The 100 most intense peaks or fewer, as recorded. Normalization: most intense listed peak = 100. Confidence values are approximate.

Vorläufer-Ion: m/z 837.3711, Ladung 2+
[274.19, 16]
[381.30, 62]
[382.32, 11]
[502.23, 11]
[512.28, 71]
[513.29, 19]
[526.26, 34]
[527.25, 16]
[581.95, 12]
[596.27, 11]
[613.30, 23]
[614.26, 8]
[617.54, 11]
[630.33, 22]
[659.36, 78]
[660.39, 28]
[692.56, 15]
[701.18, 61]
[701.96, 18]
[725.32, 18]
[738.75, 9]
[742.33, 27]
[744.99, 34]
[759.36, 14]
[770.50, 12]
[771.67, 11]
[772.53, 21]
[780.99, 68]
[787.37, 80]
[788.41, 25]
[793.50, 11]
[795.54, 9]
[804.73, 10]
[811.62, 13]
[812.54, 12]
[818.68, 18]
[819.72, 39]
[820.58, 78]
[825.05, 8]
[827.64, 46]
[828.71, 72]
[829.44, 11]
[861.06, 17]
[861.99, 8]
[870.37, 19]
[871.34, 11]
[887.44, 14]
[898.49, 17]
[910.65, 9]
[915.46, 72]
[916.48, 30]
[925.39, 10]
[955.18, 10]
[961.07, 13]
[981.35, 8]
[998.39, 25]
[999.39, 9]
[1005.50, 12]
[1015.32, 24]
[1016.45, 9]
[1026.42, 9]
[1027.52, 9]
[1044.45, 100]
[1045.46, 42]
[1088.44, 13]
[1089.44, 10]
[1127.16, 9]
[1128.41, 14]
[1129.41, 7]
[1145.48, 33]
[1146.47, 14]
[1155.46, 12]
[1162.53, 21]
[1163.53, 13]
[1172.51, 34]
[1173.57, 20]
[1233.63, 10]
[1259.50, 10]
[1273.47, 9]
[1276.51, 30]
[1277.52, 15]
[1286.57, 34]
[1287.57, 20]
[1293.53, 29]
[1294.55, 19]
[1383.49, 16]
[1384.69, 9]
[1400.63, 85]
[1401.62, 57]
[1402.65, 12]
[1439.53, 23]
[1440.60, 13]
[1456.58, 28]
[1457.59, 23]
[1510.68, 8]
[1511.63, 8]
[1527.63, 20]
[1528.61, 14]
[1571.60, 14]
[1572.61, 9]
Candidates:
- LC(cam)NNQEQQFMYAK, confident, 99%
Theoretical neutral mass: 1672.7338 Da
Backbone bonds with an ion: 12 of 12
Assignments:
m/z 274.19: b2
m/z 381.30: y3
m/z 382.32: y3 13C
m/z 502.23: b4
m/z 512.28: y4
m/z 513.29: y4 13C
m/z 613.30: b5-NH3
m/z 614.26: b5-NH3 13C
m/z 630.33: b5
m/z 659.36: y5
m/z 660.39: y5 13C
m/z 701.18: y11^2
m/z 742.33: b6-NH3
m/z 759.36: b6
m/z 780.99: y12^2
m/z 787.37: y6
m/z 788.41: y6 13C
m/z 828.71: precursor-H2O^2
m/z 870.37: b7-NH3
m/z 871.34: b7-NH3 13C
m/z 887.44: b7
m/z 915.46: y7
m/z 916.48: y7 13C
m/z 998.39: b8-NH3
m/z 999.39: b8-NH3 13C
m/z 1026.42: y8-H2O
m/z 1044.45: y8
m/z 1045.46: y8 13C
m/z 1145.48: b9-NH3
m/z 1146.47: b9-NH3 13C
m/z 1155.46: y9-NH3
m/z 1162.53: b9
m/z 1163.53: b9 13C
m/z 1172.51: y9
m/z 1173.57: y9 13C
m/z 1276.51: b10-NH3
m/z 1277.52: b10-NH3 13C
m/z 1286.57: y10
m/z 1287.57: y10 13C
m/z 1293.53: b10
m/z 1294.55: b10 13C
m/z 1400.63: y11
m/z 1401.62: y11 13C
m/z 1439.53: b11-NH3
m/z 1440.60: b11-NH3 13C
m/z 1456.58: b11
m/z 1457.59: b11 13C
m/z 1510.68: b12-NH3
m/z 1511.63: b12-NH3 13C
m/z 1527.63: b12
m/z 1528.61: b12 13C

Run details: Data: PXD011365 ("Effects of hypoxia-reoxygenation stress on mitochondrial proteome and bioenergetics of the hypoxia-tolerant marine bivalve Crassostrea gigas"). The sample material stems from Magallana gigas. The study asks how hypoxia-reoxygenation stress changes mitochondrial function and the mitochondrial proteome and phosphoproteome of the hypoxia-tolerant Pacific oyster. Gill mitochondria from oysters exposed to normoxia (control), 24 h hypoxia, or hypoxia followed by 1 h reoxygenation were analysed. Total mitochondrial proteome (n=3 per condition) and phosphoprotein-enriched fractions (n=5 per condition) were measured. Sample conditions: material: gill mitochondria; extract: phosphoprotein-enriched mitochondrial proteins. Protease for the digest: trypsin. Fragmentation: CID. Fragment m/z values are accurate only to about 0.5.